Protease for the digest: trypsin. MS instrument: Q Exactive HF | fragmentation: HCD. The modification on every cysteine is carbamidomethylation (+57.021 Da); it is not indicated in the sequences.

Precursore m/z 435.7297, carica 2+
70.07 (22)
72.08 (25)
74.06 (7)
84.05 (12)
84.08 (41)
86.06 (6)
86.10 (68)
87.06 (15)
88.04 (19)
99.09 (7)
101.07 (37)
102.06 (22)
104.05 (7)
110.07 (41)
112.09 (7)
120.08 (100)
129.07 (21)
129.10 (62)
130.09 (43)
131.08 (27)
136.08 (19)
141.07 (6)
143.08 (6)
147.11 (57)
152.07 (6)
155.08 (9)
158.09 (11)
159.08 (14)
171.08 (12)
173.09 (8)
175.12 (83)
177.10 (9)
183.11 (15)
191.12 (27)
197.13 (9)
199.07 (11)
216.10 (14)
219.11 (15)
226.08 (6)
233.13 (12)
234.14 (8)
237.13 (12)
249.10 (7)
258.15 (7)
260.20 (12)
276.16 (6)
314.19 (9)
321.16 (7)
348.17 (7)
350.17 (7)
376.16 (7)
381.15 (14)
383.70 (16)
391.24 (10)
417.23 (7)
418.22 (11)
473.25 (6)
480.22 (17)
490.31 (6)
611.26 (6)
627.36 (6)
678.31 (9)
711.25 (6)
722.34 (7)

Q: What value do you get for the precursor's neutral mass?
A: It is 869.445 Da, since (m/z − 1.00728) × 2 gives that value.

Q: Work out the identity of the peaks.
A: 72.08 Imm-V; 84.05 Imm-E-H2O; 84.08 Imm-K-NH3; 86.10 Imm-L/I; 87.06 a1; 102.06 Imm-E; 104.05 Imm-M; 110.07 Imm-H; 129.10 y1-H2O; 130.09 y1-NH3; 147.11 y1; 216.10 a2; 226.08 b2-H2O; 260.20 y2; 314.19 y5++; 381.15 b3; 391.24 y3; 480.22 b4; 490.31 y4; 611.26 b5; 627.36 y5

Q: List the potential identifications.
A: NEHVMIK, 98%

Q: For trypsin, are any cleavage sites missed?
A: No missed sites.